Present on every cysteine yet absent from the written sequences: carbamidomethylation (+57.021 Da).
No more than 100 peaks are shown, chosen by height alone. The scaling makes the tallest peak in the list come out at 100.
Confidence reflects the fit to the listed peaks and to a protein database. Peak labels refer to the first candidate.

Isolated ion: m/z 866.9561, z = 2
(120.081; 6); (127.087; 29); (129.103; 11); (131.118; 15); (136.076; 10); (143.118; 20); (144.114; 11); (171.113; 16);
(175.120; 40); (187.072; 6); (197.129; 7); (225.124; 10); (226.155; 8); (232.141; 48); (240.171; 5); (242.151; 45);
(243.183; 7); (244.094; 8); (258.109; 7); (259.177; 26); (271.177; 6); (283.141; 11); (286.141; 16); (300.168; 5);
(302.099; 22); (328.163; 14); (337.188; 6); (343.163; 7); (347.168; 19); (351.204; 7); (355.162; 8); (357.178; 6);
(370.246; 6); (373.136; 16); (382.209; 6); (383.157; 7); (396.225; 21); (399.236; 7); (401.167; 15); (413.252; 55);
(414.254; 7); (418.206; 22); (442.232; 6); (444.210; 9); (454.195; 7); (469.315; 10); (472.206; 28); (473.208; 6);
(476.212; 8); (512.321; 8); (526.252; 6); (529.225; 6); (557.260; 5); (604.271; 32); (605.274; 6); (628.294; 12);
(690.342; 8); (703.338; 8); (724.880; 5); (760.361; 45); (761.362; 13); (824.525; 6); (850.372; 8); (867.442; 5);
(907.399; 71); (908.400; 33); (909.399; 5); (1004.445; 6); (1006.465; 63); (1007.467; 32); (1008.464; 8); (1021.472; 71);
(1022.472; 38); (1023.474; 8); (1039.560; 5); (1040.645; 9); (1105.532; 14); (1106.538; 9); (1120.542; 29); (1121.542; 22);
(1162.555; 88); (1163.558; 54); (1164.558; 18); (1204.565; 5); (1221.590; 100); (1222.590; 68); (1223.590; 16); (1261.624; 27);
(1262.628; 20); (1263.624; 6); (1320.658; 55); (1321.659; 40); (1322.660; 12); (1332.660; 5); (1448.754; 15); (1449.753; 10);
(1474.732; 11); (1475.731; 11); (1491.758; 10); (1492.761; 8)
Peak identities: 175.12 (y1 +R); 347.17 (y3 +GD); 418.21 (y4 +A); 604.27 (y6 +GE); 703.34 (y7 +V); 760.36 (y8 +G); 1021.47 (y10 +NF); 1120.54 (y11 +V); 1221.59 (y12 +T); 1320.66 (y13 +V); 1491.76 (y14 +K(+43.01)); 242.15 (b2 +IQ); 413.25 (b3 +K(+43.01)); 512.32 (b4 +V); 1004.45 (y10-NH3); 1204.57 (y12-NH3); 1474.73 (y14-NH3); 225.12 (b2-NH3); 396.23 (b3-NH3); 244.09 (internal AGD); 258.11 (internal GEA); 286.14 (internal VGE); 343.16 (internal GVGE); 357.18 (internal VGEA); 373.14 (internal EAGD); 399.24 (internal QK(+43.01)V); 120.08 (imm. F); 414.25 (b3 isotope); 605.27 (y6 isotope); 761.36 (y8 isotope); 1022.47 (y10 isotope); 1023.47 (y10 2nd isotope); 1121.54 (y11 isotope); 1222.59 (y12 isotope); 1223.59 (y12 2nd isotope); 1321.66 (y13 isotope); 1322.66 (y13 2nd isotope); 1475.73 (y14-NH3 isotope); 1492.76 (y14 isotope)
Plausible peptides:
#1 IQK(+43.01)VTVNFGVGEAGDR	good
Modifications: carbamylation on K3
Share of listed intensity explained: 49%
Bonds covered: 11 of 15
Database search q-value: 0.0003
Protein's organism: Methanococcus maripaludis
Residues whose order the peaks leave open: I1-Q2, N7-F8, G11-E12, G14-D15

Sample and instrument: Derived from Methanococcus maripaludis. The study asks which genes and proteins of the methanogenic archaeon Methanococcus maripaludis respond to selenium supply. Five replicate cultures grown with selenite (culture 0) were serially passaged eight times in selenium-free medium (cultures 1 to 8), and the proteome and transcriptome of selenium-adequate and selenium-depleted cells were compared. Selenium sources and putative transporter mutants were further tested with a reporter strain. The digesting enzyme was trypsin. Data were collected with HCD fragmentation on Q Exactive.